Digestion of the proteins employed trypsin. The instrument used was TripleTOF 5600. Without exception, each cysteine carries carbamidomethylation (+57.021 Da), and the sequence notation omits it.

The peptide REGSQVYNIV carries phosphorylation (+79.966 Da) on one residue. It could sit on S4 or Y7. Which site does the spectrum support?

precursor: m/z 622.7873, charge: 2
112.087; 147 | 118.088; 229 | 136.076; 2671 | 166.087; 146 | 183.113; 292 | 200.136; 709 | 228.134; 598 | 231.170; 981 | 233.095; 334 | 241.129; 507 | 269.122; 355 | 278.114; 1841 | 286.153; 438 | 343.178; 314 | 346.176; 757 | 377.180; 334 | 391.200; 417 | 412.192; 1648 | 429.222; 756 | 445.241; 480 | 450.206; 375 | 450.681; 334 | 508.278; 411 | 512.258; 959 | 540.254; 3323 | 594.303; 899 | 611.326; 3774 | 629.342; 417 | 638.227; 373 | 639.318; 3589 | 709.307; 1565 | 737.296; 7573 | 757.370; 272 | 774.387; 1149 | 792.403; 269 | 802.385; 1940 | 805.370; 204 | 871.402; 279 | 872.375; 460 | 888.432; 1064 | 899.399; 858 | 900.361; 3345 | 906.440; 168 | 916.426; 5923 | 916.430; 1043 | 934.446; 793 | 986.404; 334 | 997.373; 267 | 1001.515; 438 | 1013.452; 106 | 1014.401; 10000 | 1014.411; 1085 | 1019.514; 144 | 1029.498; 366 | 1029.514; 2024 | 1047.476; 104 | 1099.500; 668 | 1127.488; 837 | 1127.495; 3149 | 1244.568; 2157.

S4 carries the modification: REGS[Phospho]QVYNIV. ion(s): y4 at 508.278, b5 at 638.227 and b6 at 737.296 | fits: S4 | does not fit: Y7.

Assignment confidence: 99%
Fragment ions: 1014.401 b8, 737.296 b6, 916.426 b8-H3PO4, 639.318 b6-H3PO4, 900.361 b7, 540.254 b5-H3PO4, 136.076 imm Y, 1244.568 precursor, 1029.514 b9-H3PO4, 802.385 b7-H3PO4, 278.114 internal YN, 412.192 b4-H3PO4, 709.307 a6, 231.170 y2, 1127.488 b9, 1099.500 a9, 228.134 internal QV, 286.153 b2, 391.200 internal QVY, 508.278 y4, 638.227 b5, 269.122 b2-NH3, 377.180 internal VYN, 450.681 b7++, 986.404 a8, 343.178 b3, 997.373 b8-NH3, 118.088 y1, 112.087 imm R-NH3